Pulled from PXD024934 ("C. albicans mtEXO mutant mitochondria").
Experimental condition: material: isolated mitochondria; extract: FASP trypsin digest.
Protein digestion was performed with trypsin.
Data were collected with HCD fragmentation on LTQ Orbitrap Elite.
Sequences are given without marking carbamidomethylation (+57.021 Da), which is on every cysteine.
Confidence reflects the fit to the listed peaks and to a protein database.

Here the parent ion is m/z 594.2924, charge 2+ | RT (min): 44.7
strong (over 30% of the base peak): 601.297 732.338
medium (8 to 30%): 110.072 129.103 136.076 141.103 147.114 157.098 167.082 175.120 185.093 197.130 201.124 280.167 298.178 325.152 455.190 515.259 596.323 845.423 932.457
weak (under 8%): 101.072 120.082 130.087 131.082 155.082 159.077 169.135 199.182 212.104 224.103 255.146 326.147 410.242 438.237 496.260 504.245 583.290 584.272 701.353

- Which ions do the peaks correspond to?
  147.114,y1 +K
504.245,y5
601.297,y6 +P
732.338,y7 +M
845.423,y8 +L
932.457,y9 +S
515.259,y10++ +P
159.077,b2 +TG
129.103,y1-H2O
130.087,y1-NH3
583.290,y6-H2O
584.272,y6-NH3
325.152,b4-H2O
438.237,b5-H2O
131.082,a2
155.082,internal-GP
157.098,internal-PS-CO
167.082,internal-PS-H2O
185.093,internal-PS
201.124,internal-SL
212.104,internal-PGG
280.167,internal-PSL-H2O
298.178,internal-PSL
326.147,internal-PGGN
455.190,internal-PGGNE

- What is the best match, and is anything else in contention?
  TGPSLMPGGNEK
How sure: very high

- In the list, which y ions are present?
  y1, y5, y6, y7, y8, y9 and y10.

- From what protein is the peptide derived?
  6-phosphogluconate dehydrogenase, decarboxylating (DOR14, O13287), residues 162 to 173; it is shared, with other genes numbering 1.

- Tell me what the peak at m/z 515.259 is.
  m/z 515.259 is y10++: the last 10 residues (PSLMPGGNEK), charge 2+.